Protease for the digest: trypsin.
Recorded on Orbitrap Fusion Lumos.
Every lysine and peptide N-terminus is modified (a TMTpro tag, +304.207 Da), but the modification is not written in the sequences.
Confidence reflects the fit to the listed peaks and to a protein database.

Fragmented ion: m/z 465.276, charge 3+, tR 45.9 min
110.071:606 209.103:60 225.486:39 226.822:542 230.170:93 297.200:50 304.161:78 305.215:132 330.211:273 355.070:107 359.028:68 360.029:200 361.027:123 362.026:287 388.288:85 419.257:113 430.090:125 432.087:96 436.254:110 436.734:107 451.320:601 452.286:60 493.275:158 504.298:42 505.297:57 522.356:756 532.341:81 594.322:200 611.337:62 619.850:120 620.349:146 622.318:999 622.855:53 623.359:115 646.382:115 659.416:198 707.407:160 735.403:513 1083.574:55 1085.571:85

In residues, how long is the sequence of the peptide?
The peptide is 7 residues long.

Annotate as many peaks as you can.
H immonium = 110.071, internal HA = 209.103, cleaved tag = 305.215, y3++ = 330.211, b1 = 436.254, b5++ = 436.734, y1 = 451.320, b2 = 493.275, y2 = 522.356, a3 = 594.322, b3 = 622.318, y3 = 659.416, a4 = 707.407, b4 = 735.403

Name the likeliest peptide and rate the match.
MGEIHAK
Conf.: 0.99
Not ruled out: none

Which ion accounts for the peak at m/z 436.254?
m/z 436.254 is b1: the first residue (M), charge 1+.

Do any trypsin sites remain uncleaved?
No site was missed.